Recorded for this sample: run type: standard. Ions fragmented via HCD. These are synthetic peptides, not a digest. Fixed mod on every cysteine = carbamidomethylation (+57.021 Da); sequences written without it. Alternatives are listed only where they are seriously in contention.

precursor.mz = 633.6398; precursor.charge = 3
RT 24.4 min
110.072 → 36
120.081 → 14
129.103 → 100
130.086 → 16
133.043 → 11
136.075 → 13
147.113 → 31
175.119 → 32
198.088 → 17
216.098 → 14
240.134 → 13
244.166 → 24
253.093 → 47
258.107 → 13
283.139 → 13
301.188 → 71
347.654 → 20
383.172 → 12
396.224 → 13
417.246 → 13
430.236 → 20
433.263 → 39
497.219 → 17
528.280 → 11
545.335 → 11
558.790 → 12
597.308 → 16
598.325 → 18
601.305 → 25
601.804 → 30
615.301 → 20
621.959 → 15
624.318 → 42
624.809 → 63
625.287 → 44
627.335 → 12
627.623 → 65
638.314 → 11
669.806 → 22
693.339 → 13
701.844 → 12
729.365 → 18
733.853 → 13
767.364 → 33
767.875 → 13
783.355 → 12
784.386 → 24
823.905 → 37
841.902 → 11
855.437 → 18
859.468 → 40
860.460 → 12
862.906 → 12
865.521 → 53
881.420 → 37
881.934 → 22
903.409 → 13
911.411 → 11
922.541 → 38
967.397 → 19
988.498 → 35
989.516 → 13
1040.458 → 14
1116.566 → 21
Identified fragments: 110.07 (immonium H), 175.12 (y1), 253.09 (b2), 347.65 (b6-H2O²⁺), 383.17 (b7-H2O²⁺), 417.25 (y3), 430.24 (y7²⁺), 497.22 (b4), 545.34 (y4), 558.79 (y9²⁺), 625.29 (b5), 627.62 (parent-H2O³⁺), 693.34 (y12-NH3²⁺), 701.84 (y12²⁺), 767.36 (y13²⁺), 783.36 (b7), 823.91 (y14²⁺), 859.47 (y7), 862.91 (b15²⁺), 881.42 (y15²⁺), 911.41 (b8), 988.50 (y8), 1040.46 (b9), 1116.57 (y9)
Peptide matches:
1) HDLMQSAQEGQEKIER | very high, 99%
Share of listed intensity explained: 39%
Backbone bonds with an ion: 11 of 15
Observed mass: 1897.898 Da
Residues the ladder does not order: S6-A7, G10-E12, I14-E15